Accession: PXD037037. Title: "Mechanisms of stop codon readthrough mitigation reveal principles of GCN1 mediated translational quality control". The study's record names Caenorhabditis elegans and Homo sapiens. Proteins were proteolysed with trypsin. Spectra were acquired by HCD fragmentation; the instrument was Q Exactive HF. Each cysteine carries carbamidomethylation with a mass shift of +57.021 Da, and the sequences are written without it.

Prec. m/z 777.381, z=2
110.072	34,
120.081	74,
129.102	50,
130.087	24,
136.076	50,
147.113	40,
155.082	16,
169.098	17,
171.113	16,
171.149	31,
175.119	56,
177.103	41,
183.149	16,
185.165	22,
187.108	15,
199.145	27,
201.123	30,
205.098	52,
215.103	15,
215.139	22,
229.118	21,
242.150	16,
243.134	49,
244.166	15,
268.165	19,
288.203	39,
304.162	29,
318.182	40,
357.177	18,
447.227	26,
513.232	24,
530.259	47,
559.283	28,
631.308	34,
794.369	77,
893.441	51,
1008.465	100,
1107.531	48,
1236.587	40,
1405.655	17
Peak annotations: 1008.465 [y8], 794.369 [y6], 120.081 [imm F], 175.119 [y1], 205.098 [b2], 893.441 [y7], 136.076 [imm Y], 243.134 [int(IE)], 1107.531 [y9], 530.259 [y4], 177.103 [a2], 1236.587 [y10], 318.182 [b3], 631.308 [y5], 201.123 [int(EV-CO)], 304.162 [y2], 447.227 [b4], 513.232 [y4-NH3], 215.139 [int(IE-CO)], 229.118 [int(EV)], 187.108 [int(VD-CO)], 215.103 [int(VD)]
Likeliest peptide: GFIEVDVYTPEER 99%
Formula: C70H104N16O24; Explained intensity: 68%; Protein match: Amyloid-beta-like protein (apl-1, Q10651); Residues: 652-664